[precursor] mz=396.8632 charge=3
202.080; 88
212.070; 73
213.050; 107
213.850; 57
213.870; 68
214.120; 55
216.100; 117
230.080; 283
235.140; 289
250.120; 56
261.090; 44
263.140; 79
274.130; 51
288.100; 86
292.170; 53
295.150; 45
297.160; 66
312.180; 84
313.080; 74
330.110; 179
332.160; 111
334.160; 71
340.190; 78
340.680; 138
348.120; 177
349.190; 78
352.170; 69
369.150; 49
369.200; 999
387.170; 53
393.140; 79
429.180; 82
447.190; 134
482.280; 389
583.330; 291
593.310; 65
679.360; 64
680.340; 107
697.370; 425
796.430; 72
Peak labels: y3 = 369.20, y6 = 697.37, y4 = 482.28, y5 = 583.33, b2 = 230.08, y6-NH3 2+ = 340.68, b2-NH3 = 213.05, y6-NH3 = 680.34, a2 = 202.08, y2 = 312.18, b3 = 393.14, internal-YV = 263.14, y6-H2O 2+ = 340.19, y6 2+ = 349.19, b2-H2O = 212.07, y7 = 796.43, y3-NH3 = 352.17, y6-H2O = 679.36, internal-VN = 214.12, y5 2+ = 292.17, y2-NH3 = 295.15
Likeliest peptide: DNYVNTIGHR 0.99
Formula: C50H77N17O17
Protein: Enoyl-CoA delta isomerase 1, mitochondrial (Eci1, P23965)
Protein's organism: Rattus norvegicus
Observed mass: 1187.568 Da

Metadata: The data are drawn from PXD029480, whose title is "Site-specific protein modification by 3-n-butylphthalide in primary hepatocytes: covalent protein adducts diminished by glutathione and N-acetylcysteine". Source species: Rattus norvegicus. Digested with trypsin. Data were collected on Q Exactive HF-X.